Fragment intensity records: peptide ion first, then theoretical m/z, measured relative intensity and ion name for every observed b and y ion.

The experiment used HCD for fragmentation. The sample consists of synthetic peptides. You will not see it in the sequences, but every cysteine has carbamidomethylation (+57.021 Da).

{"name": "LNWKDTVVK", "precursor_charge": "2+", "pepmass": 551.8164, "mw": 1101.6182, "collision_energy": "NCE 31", "peaks": [[147.113,619,"y1+"],[228.134,579,"b2+"],[246.181,370,"y2+"],[345.250,40,"y3+"],[414.214,90,"b3+"],[429.229,30,"b7++"],[438.253,509,"y7++"],[446.297,240,"y4+"],[478.764,20,"b8++"],[495.274,999,"y8++"],[542.309,20,"b4+"],[561.324,410,"y5+"],[657.336,120,"b5+"],[689.419,559,"y6+"],[758.383,80,"b6+"],[857.452,250,"b7+"],[875.499,749,"y7+"],[956.520,80,"b8+"],[989.541,120,"y8+"]]}

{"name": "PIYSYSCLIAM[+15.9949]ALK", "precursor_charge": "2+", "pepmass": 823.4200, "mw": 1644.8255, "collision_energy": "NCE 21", "peaks": [[147.113,330,"y1+"],[211.144,859,"b2+"],[260.197,110,"y2+"],[331.234,230,"y3+"],[374.207,569,"b3+"],[461.239,360,"b4+"],[478.269,260,"y4+"],[549.307,609,"y5+"],[593.304,20,"y10++"],[624.303,340,"b5+"],[662.391,250,"y6+"],[711.335,220,"b6+"],[718.352,480,"y12++"],[774.894,130,"y13++"],[775.475,160,"y7+"],[871.365,50,"b7+"],[935.505,350,"y8+"],[984.450,210,"b8+"],[1022.537,999,"y9+"],[1097.534,380,"b9+"],[1168.571,180,"b10+"],[1185.601,400,"y10+"],[1272.633,629,"y11+"],[1315.606,100,"b11+"],[1386.643,80,"b12+"],[1435.696,829,"y12+"],[1499.727,190,"b13+"]]}

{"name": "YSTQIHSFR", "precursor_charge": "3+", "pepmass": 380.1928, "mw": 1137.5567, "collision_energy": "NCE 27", "peaks": [[175.119,120,"y1+"],[251.103,60,"b2+"],[273.643,190,"y4++"],[322.187,90,"y2+"],[330.185,120,"y5++"],[394.214,120,"y6++"],[409.219,549,"y3+"],[444.738,350,"y7++"],[488.254,569,"y8++"],[546.278,999,"y4+"],[659.362,599,"y5+"],[787.421,250,"y6+"]]}